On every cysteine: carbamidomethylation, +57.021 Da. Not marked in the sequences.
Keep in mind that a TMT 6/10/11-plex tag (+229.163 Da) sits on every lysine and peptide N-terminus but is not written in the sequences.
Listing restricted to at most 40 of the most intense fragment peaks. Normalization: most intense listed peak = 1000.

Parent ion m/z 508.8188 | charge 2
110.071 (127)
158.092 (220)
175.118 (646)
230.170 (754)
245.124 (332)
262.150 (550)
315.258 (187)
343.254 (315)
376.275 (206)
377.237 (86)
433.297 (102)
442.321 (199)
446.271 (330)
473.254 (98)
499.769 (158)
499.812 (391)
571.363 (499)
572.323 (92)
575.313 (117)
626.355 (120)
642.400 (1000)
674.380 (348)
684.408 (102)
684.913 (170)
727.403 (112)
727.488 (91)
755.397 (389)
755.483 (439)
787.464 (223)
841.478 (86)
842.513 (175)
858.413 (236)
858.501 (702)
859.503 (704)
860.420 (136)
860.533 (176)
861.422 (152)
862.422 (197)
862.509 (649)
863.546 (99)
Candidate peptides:
* LVEAISR: high, 99%
Modifications: only the fixed ones; Elemental formula: C42[13C]4H82N11[15N]O13; Calculated mass: 1015.6229 Da; Error: +0.2 ppm; Species: Felis catus; Measured neutral mass: 1015.623 Da
Peaks accounted for:
| m/z | ion |
|---|---|
| 175.118 | y1 |
| 262.150 | y2 |
| 446.271 | y4 |
| 575.313 | y5 |
| 674.380 | y6 |
| 343.254 | b1 |
| 442.321 | b2 |
| 571.363 | b3 |
| 642.400 | b4 |
| 755.483 | b5 |
| 842.513 | b6 |
| 158.092 | y1-NH3 |
| 245.124 | y2-NH3 |
| 315.258 | a1 |
| 727.488 | a5 |
| 499.812 | p-H2O(2+) |
| 230.170 | cleaved tag |

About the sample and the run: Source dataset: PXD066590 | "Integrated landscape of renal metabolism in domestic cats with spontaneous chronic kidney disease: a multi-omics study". The sample derives from Felis catus. Sample conditions: material: kidney cortex. Peptides were generated by digestion with trypsin. The instrument was Orbitrap Fusion Lumos.